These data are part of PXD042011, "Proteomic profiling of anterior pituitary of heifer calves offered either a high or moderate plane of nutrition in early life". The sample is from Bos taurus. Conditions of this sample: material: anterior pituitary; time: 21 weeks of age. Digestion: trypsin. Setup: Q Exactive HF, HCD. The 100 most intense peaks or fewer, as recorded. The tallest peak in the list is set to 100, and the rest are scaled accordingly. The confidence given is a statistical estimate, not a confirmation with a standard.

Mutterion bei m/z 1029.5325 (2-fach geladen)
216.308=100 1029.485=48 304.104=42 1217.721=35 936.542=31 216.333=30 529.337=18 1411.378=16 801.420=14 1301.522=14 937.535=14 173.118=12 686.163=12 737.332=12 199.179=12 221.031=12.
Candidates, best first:
1) MPDEPAEAPALPAPAAPVVSK [0.60]
Peak annotations: 529.34 = y5; 936.54 = y10; 1217.72 = y13